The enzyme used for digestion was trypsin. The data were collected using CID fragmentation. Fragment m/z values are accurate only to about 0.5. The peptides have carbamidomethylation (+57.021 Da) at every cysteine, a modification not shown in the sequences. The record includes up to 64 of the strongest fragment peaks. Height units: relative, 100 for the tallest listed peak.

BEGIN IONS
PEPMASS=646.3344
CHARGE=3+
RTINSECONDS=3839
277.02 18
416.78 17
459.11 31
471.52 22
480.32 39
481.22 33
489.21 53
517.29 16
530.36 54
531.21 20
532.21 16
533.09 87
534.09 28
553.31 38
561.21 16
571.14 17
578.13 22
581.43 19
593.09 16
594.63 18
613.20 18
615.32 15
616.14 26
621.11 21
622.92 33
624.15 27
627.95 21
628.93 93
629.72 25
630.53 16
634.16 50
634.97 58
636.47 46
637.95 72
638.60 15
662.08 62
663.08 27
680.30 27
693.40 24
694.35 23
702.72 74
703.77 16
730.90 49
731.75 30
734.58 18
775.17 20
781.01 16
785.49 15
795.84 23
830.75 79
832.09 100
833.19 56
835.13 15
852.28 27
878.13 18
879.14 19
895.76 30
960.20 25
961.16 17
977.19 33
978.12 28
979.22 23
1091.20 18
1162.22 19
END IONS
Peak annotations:
277.02	b2
416.78	y8 2+
480.32	b9-H2O 2+ or y9 2+
489.21	b9 2+
530.36	y10 2+
533.09	y5
534.09	y5 iso1
553.31	b10 2+
578.13	b5
581.43	b11 2+
594.63	y11 2+
622.92	y12 2+
637.95	b12 2+
662.08	y6
663.08	y6 iso1
680.30	y13 2+
702.72	b13 2+
730.90	y14 2+
775.17	y7
795.84	b15 2+
830.75	y16 2+
832.09	y8
833.19	y8 iso1
852.28	b16 2+
878.13	b8
895.76	b17 2+
960.20	y9
961.16	y9 iso1
977.19	b9
1162.22	b11
Possible identities:
* LYSITDGQVQGLEGELSK 0.99
Calculated monoisotopic mass: 1935.9789 Da
Error: +1.3 ppm
Share of listed intensity explained: 58%
Bond coverage: 14 of 17
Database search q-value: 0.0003
Observed mass: 1935.981 Da
Order taken from the database: L1-Y2, S3-I4, G14-E15